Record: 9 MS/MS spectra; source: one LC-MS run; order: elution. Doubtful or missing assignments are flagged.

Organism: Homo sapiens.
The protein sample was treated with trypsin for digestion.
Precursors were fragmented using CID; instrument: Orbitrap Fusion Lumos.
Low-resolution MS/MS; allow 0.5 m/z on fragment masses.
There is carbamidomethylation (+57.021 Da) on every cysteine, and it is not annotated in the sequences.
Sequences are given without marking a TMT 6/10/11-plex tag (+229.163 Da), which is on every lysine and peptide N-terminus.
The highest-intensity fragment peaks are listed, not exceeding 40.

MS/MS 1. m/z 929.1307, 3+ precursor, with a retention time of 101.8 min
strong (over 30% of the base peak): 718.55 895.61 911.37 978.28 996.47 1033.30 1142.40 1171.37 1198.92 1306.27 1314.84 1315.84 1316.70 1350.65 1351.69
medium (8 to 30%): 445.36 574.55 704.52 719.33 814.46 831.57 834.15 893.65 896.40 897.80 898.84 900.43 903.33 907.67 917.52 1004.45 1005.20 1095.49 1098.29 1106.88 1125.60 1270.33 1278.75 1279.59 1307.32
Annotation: 445.36 y4, 574.55 b3 or y5, 718.55 b8 2+, 814.46 b5-NH3, 895.61 b11 2+, 897.80 y14 2+, 978.28 y15 2+, 996.47 y9, 1004.45 b13 2+, 1033.30 b14 2+, 1106.88 y17 2+ or b15 2+, 1125.60 y10, 1142.40 y18 2+, 1171.37 b16 2+, 1198.92 y19 2+, 1306.27 b19 2+, 1350.65 y12, 1351.69 y12 iso1
Peptide call: CLAQECSKPQEAFGFEQAAR (secure)
Theoretical neutral mass: 2784.3729 Da
Source protein: Lysine-specific demethylase 5B (KDM5B, Q9UGL1)
Measured neutral mass: 2784.370 Da

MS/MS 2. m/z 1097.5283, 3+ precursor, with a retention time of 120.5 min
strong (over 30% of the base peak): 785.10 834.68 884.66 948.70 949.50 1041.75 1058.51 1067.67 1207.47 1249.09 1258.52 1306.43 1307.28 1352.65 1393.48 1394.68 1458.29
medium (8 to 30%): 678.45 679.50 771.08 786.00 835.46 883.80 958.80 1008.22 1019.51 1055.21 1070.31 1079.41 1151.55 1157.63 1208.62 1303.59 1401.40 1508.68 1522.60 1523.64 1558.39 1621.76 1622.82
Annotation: 679.50 y9 2+, 948.70 y23 3+, 958.80 b16-NH3 2+ or b16-H2O 2+, 1058.51 y6, 1067.67 b18 2+, 1157.63 y7, 1258.52 y8, 1401.40 b23 2+, 1458.29 b24 2+
Peptide call: FAHPADSTMIDTSDNTVTVCMDYIK (probable)
Theoretical neutral mass: 3289.5711 Da
Source protein: Muscleblind-like protein 2 (MBNL2, Q5VZF2)
Measured neutral mass: 3289.563 Da

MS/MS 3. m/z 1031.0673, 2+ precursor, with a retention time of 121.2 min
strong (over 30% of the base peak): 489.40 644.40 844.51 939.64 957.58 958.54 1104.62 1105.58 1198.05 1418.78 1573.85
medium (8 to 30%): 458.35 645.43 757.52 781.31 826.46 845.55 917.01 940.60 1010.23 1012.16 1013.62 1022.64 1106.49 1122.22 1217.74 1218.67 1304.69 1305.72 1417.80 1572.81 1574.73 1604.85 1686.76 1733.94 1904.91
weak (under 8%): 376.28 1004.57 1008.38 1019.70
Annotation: 376.28 y1, 458.35 b2, 489.40 y2, 644.40 b4, 645.43 b4 iso1, 757.52 b5, 826.46 b6-H2O, 844.51 b6, 845.55 b6 iso1, 939.64 b7-H2O, 940.60 b7-H2O iso1, 957.58 b7, 958.54 b7 iso1, 1104.62 y8, 1105.58 y8 iso1, 1217.74 y9, 1304.69 y10, 1417.80 y11, 1572.81 b13
Peptide call: VEADLSLPSMQGDLK (secure)
Theoretical neutral mass: 2060.1229 Da
Source protein: Protein AHNAK2 (AHNAK2, Q8IVF2)
Measured neutral mass: 2060.120 Da

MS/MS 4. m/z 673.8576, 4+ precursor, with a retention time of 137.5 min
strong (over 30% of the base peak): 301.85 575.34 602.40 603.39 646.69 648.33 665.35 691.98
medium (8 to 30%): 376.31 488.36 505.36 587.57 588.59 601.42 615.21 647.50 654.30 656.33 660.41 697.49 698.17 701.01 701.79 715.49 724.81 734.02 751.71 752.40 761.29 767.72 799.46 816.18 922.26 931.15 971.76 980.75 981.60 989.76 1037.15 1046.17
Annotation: 301.85 y3 2+, 376.31 y1, 488.36 y2-NH3 or b7 2+, 505.36 y2, 601.42 b3, 602.40 y3, 603.39 y3 iso1, 646.69 b10 2+, 654.30 b4-H2O, 691.98 y10-H2O 2+, 697.49 y4-H2O, 701.01 y10 2+, 715.49 y4, 751.71 y11 2+, 816.18 y12 2+ or b13 2+, 931.15 b15-H2O 2+, 980.75 b16-H2O 2+, 989.76 b16 2+, 1037.15 b17-H2O 2+, 1046.17 b17 2+
Peptide call: IEEAMDGSETPQLFTVLPEK (probable)
Theoretical neutral mass: 2691.4083 Da
Source protein: Splicing factor 3B subunit 2 (SF3B2, Q13435)
Measured neutral mass: 2691.401 Da

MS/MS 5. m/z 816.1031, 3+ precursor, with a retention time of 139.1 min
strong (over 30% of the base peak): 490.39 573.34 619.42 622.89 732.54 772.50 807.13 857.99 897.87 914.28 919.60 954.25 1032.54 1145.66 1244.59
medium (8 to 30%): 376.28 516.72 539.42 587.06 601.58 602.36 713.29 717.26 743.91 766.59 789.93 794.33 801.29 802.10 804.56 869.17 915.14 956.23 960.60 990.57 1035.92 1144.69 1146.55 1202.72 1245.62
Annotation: 376.28 y1, 490.39 y2, 619.42 y3, 622.89 b8 2+, 732.54 y4, 743.91 b10 2+ or y11 2+, 801.29 b11 2+, 857.99 b12 2+, 914.28 b13 2+, 954.25 y14 2+, 960.60 y6, 1032.54 b6, 1035.92 b15 2+, 1145.66 b7, 1146.55 b7 iso1, 1202.72 y8, 1244.59 b8, 1245.62 b8 iso1
Peptide call: YFEEYALVNQDILENK (secure)
Theoretical neutral mass: 2445.2833 Da
Source protein: DNA primase small subunit (PRIM1, P49642)
Measured neutral mass: 2445.287 Da

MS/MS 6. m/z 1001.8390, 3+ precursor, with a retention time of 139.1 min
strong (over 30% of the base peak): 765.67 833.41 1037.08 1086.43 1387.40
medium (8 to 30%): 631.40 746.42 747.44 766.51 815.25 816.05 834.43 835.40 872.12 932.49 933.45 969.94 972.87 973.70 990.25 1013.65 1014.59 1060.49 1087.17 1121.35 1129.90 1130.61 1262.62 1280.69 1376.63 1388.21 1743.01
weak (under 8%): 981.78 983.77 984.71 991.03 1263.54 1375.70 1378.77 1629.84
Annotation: 631.40 y5, 746.42 y6, 747.44 y6 iso1, 765.67 b11 2+, 815.25 b12 2+, 833.41 y7, 834.43 y7 iso1, 932.49 y8, 972.87 b15 2+, 1013.65 b7, 1014.59 b7 iso1, 1060.49 y10, 1086.43 b18 2+, 1129.90 b19 2+, 1130.61 y11-NH3, 1262.62 y12, 1263.54 y12 iso1, 1375.70 y13
Peptide call: LVTDQNISENWVIDSGAVSDWNVGR (probable)
Theoretical neutral mass: 3002.4937 Da
Source protein: Isoform 2 of Low molecular weight phosphotyrosine protein phosphatase (ACP1, P24666-2)
Measured neutral mass: 3002.495 Da

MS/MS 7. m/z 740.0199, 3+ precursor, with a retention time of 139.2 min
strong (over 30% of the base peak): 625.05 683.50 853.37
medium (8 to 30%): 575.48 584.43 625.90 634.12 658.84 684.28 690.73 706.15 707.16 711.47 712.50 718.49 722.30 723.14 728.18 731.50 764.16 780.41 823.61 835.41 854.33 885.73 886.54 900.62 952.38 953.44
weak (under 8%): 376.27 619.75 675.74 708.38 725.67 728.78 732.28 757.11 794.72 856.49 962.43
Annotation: 575.48 b8-H2O 2+, 584.43 b8 2+, 625.05 b9-H2O 2+, 634.12 b9 2+, 683.50 b10 2+, 706.15 y6, 707.16 y6 iso1, 757.11 b11 2+, 794.72 y13 2+, 853.37 y7, 854.33 y7 iso1, 900.62 b14 2+, 952.38 y8, 953.44 y8 iso1
Peptide call: LTDASWYTVVFDDGDER (probable)
Theoretical neutral mass: 2217.0429 Da
Source protein: AT-rich interactive domain-containing protein 4A (ARID4A, P29374)
Measured neutral mass: 2217.038 Da

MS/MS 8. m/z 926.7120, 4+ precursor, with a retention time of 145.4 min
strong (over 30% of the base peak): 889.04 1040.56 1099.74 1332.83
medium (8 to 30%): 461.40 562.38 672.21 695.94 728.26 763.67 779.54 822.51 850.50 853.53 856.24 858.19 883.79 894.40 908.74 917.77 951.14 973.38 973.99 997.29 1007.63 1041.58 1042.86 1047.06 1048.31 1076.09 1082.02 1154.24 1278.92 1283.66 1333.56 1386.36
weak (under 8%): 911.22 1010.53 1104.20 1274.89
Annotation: 997.29 b15 2+, 1040.56 y10, 1041.58 y10 iso1, 1076.09 y17 2+, 1154.24 b18 2+, 1278.92 y20 2+, 1332.83 b19 2+
Peptide call: AALMFANAEEEFFYEEQGKPEVLGGPDTR (uncertain)
Measured neutral mass: 3702.819 Da

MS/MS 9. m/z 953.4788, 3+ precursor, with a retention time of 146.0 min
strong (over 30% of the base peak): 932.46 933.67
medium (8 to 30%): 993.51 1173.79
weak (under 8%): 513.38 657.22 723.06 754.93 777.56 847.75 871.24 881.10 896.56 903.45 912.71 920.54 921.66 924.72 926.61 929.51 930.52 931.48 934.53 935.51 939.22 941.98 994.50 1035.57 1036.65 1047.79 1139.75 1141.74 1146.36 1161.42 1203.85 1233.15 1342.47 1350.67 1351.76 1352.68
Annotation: 513.38 y4, 754.93 y12 2+, 912.71 y15 2+, 920.54 b6, 993.51 y8, 994.50 y8 iso1, 1173.79 b18 2+, 1350.67 b10, 1351.76 b10 iso1
Peptide call: TTYLVLDEADRMLDM[Oxidation]GFEPQIR (probable)
Theoretical neutral mass: 2857.4193 Da
Source protein: Probable ATP-dependent RNA helicase DDX5 (DDX5, P17844)
Measured neutral mass: 2857.415 Da